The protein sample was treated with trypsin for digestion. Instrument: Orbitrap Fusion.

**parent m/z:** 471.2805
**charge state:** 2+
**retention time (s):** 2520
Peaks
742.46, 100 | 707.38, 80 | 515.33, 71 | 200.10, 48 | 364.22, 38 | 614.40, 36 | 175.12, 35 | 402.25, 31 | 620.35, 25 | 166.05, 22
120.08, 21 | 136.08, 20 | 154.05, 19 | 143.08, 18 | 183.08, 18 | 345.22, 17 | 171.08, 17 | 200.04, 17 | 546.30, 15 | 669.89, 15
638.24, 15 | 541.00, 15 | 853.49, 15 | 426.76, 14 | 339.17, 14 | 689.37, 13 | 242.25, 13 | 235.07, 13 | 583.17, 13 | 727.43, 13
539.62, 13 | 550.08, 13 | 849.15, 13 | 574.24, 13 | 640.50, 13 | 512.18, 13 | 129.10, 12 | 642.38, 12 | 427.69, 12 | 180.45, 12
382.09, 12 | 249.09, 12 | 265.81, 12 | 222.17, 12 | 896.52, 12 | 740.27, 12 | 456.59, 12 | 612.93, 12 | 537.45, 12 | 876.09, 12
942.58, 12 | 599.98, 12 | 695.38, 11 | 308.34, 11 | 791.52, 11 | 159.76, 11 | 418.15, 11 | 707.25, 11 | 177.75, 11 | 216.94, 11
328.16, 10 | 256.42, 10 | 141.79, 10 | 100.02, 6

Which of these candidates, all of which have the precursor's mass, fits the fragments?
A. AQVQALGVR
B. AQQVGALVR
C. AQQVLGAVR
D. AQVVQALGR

C. Tally of matched b and y ions: 4 for A, 6 for B, 8 for C and 4 for D.

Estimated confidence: very strong
Peak labels: y1 at 175.12 | b2-NH3 at 183.08 | b2 at 200.10 | b3 at 328.16 | y3 at 345.22 | y4 at 402.25 | y5 at 515.33 | y6 at 614.40 | y7 at 742.46 | y8-NH3 at 853.49